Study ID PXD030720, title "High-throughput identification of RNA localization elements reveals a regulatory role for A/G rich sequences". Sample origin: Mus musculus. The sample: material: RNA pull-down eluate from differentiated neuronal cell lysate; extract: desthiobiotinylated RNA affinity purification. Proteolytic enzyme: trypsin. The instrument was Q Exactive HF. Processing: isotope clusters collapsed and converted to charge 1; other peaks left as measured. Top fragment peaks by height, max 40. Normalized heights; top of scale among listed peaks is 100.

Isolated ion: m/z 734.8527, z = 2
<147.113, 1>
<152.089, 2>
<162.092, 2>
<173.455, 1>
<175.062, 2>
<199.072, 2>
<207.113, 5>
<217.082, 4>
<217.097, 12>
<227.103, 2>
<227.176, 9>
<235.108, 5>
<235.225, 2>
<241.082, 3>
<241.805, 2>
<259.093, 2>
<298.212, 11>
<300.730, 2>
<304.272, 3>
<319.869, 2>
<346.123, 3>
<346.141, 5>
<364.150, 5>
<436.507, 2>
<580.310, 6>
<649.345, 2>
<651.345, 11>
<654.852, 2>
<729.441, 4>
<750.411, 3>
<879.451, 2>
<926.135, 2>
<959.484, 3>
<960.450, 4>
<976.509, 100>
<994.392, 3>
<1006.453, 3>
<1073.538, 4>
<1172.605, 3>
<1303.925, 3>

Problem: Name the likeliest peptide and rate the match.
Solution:
- FSEEPEVAANFTK, probability 0.99

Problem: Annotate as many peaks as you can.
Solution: 147.11 y(1) | 199.07 int SE-H2O | 207.11 a(2) | 217.08 int SE | 217.10 b(2)-H2O | 227.10 int EP | 235.11 b(2) | 241.08 int EE-H2O | 259.09 int EE | 346.12 int SEE | 346.14 b(3)-H2O | 364.15 b(3) | 580.31 y(5) | 651.35 y(6) | 750.41 y(7) | 879.45 y(8) | 959.48 y(9)-NH3 | 976.51 y(9)

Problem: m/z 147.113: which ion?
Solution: The peak at m/z 147.113 belongs to y(1), i.e. the last residue (K), charge 1+.

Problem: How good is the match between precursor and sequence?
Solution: Expected m/z 734.8514; deviation +1.8 ppm.